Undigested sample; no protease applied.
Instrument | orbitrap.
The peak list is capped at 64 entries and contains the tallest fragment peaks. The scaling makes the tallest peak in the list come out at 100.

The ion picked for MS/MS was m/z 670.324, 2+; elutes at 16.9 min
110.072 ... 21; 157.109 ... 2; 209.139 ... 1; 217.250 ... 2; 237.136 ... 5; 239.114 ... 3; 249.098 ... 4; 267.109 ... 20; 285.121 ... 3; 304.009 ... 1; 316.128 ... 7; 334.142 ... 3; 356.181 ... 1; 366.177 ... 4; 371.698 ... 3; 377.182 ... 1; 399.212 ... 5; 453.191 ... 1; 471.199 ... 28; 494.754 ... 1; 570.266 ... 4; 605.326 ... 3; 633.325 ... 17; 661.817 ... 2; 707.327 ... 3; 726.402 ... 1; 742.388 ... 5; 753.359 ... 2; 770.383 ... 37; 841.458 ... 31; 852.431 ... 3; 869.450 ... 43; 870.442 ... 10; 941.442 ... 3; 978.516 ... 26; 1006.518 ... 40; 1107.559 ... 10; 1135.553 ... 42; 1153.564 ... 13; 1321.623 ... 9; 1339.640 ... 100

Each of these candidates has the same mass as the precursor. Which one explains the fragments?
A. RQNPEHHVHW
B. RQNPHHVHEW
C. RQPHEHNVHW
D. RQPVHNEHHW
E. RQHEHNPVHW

(B)

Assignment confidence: confident, 99%
Peak labels:
110.072	imm(H)
209.139	internal HV-CO
237.136	internal HV
239.114	internal HE-CO
249.098	internal HE-H2O
267.109	internal HE
316.128	y2-H2O
334.142	y2
366.177	internal VHE
377.182	b6-NH3^2
399.212	b3
453.191	y3-H2O
471.199	y3
494.754	b8-H2O^2
570.266	y4
605.326	a5
633.325	b5
661.817	p-NH3^2
707.327	y5
742.388	a6
753.359	b6-NH3
770.383	b6
841.458	a7
852.431	b7-NH3
869.450	b7
941.442	y7
978.516	a8
1006.518	b8
1107.559	a9
1135.553	b9
1339.640	p